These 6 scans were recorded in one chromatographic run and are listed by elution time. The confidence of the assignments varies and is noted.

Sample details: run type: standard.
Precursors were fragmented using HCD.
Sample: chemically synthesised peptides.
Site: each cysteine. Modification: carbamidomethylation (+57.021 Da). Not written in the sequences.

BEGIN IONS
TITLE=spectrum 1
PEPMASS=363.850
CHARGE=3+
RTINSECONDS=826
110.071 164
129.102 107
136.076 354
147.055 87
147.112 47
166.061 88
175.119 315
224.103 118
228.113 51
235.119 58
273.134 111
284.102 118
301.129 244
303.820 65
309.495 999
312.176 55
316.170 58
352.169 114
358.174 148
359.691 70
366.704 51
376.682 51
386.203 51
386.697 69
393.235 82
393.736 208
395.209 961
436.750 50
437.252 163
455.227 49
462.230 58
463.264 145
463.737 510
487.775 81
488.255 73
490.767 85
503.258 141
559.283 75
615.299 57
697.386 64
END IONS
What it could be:
#1 YHASYRHR (99%)
Peak annotations: imm. H = 110.071; imm. Y = 136.076; y1 = 175.119; a2 = 273.134; b2 = 301.129; y7^3 = 309.495; y2 = 312.176; y4^2 = 316.170; p-17^3 = 358.174; y5^2 = 359.691; y6-18^2 = 386.203; y6-17^2 = 386.697; y6^2 = 395.209; y7-17^2 = 455.227; y7^2 = 463.737

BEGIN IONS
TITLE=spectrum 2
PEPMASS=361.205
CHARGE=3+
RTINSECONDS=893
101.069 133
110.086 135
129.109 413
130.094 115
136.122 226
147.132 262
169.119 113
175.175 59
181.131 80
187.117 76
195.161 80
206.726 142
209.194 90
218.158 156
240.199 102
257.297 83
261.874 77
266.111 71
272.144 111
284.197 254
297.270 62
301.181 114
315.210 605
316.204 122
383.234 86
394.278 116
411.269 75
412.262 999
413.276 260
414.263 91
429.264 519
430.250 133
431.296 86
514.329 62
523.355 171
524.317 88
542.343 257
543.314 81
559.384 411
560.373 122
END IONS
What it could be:
#1 KQGDLQPPAK (60%)
Peak annotations: y4 = 412.262

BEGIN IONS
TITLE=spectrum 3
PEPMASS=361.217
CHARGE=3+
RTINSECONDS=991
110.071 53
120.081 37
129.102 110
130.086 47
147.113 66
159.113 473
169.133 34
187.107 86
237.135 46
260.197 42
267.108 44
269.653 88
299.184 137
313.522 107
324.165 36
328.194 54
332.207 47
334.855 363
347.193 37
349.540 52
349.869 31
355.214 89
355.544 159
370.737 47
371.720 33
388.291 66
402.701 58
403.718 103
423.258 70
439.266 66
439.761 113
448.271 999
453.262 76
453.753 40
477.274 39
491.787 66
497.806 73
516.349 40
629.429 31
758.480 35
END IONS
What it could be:
#1 SVHELQKLK (99%)
Peak annotations: imm. H = 110.071; y1-18 = 129.102; y1-17 = 130.086; y1 = 147.113; a2 = 159.113; b2 = 187.107; int(VH) = 237.135; y2 = 260.197; int(HE) = 267.108; y7^3 = 299.184; b3 = 324.165; y8^3 = 332.207; p-18^3 = 355.214; p-17^3 = 355.544; y6-18^2 = 370.737; y3 = 388.291; y7-18^2 = 439.266; y7-17^2 = 439.761; y7^2 = 448.271; y8^2 = 497.806; y4 = 516.349; y5 = 629.429; y6 = 758.480

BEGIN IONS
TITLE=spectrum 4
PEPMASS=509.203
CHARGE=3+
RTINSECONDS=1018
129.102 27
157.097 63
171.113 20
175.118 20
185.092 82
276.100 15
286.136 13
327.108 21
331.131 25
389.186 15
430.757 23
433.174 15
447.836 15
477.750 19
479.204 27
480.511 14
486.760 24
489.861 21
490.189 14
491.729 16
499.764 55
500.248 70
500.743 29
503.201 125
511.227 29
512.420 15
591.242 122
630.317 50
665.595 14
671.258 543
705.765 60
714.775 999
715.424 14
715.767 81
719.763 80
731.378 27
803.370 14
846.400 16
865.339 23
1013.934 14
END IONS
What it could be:
#1 PSCCRPCCCLR (99%)
Peak annotations: a2 = 157.097; y1 = 175.118; b2 = 185.092; b3-18 = 327.108; b5^2 = 331.131; y6^2 = 433.174; p-18^3 = 503.201; y7^2 = 511.227; y8^2 = 591.242; y9^2 = 671.258; y10-18^2 = 705.765; y10^2 = 714.775; y6 = 865.339

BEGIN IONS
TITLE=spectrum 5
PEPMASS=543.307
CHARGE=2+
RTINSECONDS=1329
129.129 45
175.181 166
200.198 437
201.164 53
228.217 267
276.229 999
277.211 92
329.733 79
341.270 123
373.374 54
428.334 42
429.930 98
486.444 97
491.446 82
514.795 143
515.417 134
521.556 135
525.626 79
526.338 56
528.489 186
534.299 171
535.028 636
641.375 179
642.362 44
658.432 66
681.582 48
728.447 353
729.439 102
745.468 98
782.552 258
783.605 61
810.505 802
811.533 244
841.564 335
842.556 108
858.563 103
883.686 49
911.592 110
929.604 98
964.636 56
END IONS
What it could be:
#1 NLLSPRETR (60%)
Peak annotations: p-18^2 = 534.299

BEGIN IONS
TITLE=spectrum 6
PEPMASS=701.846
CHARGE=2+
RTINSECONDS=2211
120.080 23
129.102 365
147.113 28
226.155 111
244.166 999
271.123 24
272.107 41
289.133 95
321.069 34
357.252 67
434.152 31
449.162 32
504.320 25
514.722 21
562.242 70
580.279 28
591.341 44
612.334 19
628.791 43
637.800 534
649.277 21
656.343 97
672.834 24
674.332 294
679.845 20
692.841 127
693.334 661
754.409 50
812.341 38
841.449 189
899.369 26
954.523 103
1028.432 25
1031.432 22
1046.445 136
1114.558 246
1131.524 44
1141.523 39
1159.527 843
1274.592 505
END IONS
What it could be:
#1 KCCISYSFLPK (99%)
Peak annotations: imm. F = 120.080; y1-18 = 129.102; y1 = 147.113; y2-18 = 226.155; y2 = 244.166; b2-18 = 271.123; b2-17 = 272.107; b2 = 289.133; int(CC) = 321.069; y3 = 357.252; int(CCI) = 434.152; b3 = 449.162; y4 = 504.320; b8-18^2 = 514.722; b4 = 562.242; y5 = 591.341; b10^2 = 628.791; y10^2 = 637.800; b5 = 649.277; p-18^2 = 692.841; p-17^2 = 693.334; y6 = 754.409; b6 = 812.341; y7 = 841.449; b7 = 899.369; y8 = 954.523; b8-18 = 1028.432; b8 = 1046.445; y9 = 1114.558; a9 = 1131.524; b9-18 = 1141.523; b9 = 1159.527; y10 = 1274.592